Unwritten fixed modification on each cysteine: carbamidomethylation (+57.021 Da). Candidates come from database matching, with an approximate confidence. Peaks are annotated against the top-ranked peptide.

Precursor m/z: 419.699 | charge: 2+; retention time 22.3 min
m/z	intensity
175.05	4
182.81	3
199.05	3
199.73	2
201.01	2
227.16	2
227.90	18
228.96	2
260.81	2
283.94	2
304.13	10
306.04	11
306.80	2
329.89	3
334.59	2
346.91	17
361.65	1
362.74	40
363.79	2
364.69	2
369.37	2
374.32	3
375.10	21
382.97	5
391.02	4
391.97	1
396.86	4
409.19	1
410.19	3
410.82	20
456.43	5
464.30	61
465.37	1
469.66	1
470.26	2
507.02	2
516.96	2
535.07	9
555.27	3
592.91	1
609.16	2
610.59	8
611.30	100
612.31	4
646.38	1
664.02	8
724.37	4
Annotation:
611.30 y_4
464.30 y_3
362.74 y_5++
375.10 b_4
410.82 parent-H2O++
227.90 b_3
306.04 y_4++
304.13 y_2
535.07 b_5
664.02 b_6
612.31 y_4 isotope
724.37 y_5
175.05 y_1
465.37 y_3 isotope
Interpretation: GGLFCER
Conf.: 99%
Modifications: only the fixed ones
Molecular formula: C35H55N11O11S
Calculated mass: 837.3803 Da
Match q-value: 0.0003
Source protein: DNA-directed RNA polymerase subunit beta' (rpoC, B2UQY1)
Location: 57-63
Organism: Akkermansia muciniphila
Precursor neutral mass: 837.383 Da
Order not shown by the fragments: none

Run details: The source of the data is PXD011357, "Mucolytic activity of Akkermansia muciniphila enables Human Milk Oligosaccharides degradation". This sample is of Akkermansia muciniphila ATCC BAA-835 origin. Conditions of this sample: strain: Muc T (ATCC BAA-835); material: cells; genotype: wild type; medium: basal medium with 0.5% purified mucin; time: 15 h. The proteins had been digested by trypsin. Fragmentation was carried out by CID, with LTQ Orbitrap as the instrument. Low-resolution MS/MS; allow 0.5 m/z on fragment masses.